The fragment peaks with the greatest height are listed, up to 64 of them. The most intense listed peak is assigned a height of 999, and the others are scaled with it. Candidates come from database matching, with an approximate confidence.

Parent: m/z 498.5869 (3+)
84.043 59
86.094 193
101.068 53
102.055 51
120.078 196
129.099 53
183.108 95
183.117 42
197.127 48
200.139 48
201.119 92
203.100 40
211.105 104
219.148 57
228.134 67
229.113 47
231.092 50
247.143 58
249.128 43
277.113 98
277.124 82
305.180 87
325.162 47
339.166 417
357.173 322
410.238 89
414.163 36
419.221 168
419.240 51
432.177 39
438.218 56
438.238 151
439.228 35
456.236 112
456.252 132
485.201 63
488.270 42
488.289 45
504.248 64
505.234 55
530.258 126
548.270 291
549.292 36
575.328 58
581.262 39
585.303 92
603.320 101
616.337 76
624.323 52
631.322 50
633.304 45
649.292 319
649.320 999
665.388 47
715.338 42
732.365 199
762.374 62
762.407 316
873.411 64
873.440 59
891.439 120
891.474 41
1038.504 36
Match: EVQVFEITENSAK - almost certain
Mods: none
Chemical formula: C65H104N16O24
Precursor mass error: -1.4 ppm
Intensity explained: 70%
Cleavages seen: 8 of 12
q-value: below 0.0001
Protein: Collagen alpha-3(VI) chain (COL6A3, P12111)
Position in protein: 2994-3006
Organism: Homo sapiens
Residues whose order the peaks leave open: E1-Q3, S11-K13
Interpreted peaks: [(305.180, "y3"), (419.221, "y4"), (548.270, "y5"), (649.320, "y6"), (325.162, "y6 2+"), (762.407, "y7"), (891.439, "y8"), (1038.504, "y9"), (357.173, "b3"), (456.252, "b4"), (603.320, "b5"), (732.365, "b6"), (200.139, "y2-H2O"), (530.258, "y5-H2O"), (873.440, "y8-H2O"), (624.323, "y11-H2O 2+"), (211.105, "b2-H2O"), (339.166, "b3-H2O"), (438.238, "b4-H2O"), (439.228, "b4-NH3"), (585.303, "b5-H2O"), (715.338, "b6-NH3"), (102.055, "a1"), (201.119, "a2"), (219.148, "VF-CO internal"), (228.134, "VQ internal"), (247.143, "VF internal"), (432.177, "TENS internal"), (504.248, "QVFE internal"), (84.043, "immonium E-H2O"), (86.094, "immonium L/I"), (120.078, "immonium F")]

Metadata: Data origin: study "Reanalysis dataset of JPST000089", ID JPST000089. The biological source of the sample is Homo sapiens. Fibroblast protein digest analysed without prefractionation on a 2 m monolithic silica C18 capillary column, TripleTOF 5600; searched with ProteinPilot, X!Tandem and Comet against UniProt/Swiss-Prot human, 1% FDR by target-decoy. The sample: strain: TIG-120; material: dermal fibroblast cells. The peptides come from proteins digested with trypsin. The data come from TripleTOF 5600.